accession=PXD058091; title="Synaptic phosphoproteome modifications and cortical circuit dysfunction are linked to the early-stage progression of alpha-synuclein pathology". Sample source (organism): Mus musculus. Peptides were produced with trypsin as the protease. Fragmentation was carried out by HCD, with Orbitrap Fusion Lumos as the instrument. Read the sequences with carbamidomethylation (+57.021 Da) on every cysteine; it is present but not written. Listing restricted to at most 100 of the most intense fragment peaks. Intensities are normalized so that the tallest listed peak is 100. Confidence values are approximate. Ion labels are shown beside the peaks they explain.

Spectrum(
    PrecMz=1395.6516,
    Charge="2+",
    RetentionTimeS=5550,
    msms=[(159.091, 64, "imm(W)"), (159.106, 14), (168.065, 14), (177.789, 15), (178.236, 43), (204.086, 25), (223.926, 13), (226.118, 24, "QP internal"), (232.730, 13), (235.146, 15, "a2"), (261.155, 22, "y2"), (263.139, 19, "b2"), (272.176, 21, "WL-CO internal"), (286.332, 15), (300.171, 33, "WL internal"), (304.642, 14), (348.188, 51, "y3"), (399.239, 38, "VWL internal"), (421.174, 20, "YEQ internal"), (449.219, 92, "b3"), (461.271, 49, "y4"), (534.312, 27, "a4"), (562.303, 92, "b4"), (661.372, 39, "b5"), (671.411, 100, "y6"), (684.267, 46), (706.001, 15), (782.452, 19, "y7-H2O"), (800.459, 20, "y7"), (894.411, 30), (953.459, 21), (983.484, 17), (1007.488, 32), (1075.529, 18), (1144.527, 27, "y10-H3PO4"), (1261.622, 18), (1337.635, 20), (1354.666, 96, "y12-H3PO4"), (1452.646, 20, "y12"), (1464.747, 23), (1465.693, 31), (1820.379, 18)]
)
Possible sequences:
#1 YVWLVYEQEQPLS[Phospho]CDEPILSNK (confidence 0.90)
Chemical formula: C123H185N28O42PS | Calculated monoisotopic mass: 2789.2660 Da | Error: +8.1 ppm | Share of listed intensity explained: 66% | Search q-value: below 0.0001 | Protein's organism: Mus musculus | Observed mass: 2789.289 Da